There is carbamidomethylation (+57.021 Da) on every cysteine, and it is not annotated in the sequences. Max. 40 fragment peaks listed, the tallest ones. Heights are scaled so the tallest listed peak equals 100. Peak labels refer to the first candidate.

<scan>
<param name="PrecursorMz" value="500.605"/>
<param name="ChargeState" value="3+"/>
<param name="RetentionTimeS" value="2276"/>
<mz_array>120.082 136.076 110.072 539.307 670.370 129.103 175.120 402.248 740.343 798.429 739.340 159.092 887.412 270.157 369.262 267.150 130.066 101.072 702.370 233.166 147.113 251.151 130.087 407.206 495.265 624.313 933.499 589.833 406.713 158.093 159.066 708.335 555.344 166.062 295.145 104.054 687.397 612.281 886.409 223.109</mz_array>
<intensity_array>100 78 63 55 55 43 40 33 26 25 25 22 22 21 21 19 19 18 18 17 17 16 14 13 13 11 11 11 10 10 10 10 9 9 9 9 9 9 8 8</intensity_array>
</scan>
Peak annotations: 136.076 is imm Y, 110.072 is imm H, 539.307 is y4, 670.370 is b5, 175.120 is y1, 402.248 is y3, 798.429 is b6, 159.092 is imm W, 270.157 is y4^2, 369.262 is b3, 101.072 is imm Q, 702.370 is y5, 407.206 is y6-NH3^2, 158.093 is y1-NH3, 555.344 is b4
Candidate peptides:
- RVLWDQYHNLR [99%]
Modified residues: none
Molecular formula: C68H102N22O17
Theoretical neutral mass: 1498.7793 Da
Intensity explained: 52%
Source protein: Membrane-bound transcription factor site-1 protease (MBTPS1, Q14703)
Organism: Homo sapiens
Precursor neutral mass: 1498.793 Da
Order taken from the database: R1-L3, N9-L10

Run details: The sample material stems from Homo sapiens. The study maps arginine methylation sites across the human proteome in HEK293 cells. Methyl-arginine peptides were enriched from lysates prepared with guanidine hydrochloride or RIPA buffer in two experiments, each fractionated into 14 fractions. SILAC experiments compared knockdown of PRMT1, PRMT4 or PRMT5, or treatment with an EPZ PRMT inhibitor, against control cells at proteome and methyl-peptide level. The sample: strain: HEK293; material: cells; fraction: 13. Peptides were produced with trypsin as the protease. Acquired with HCD fragmentation.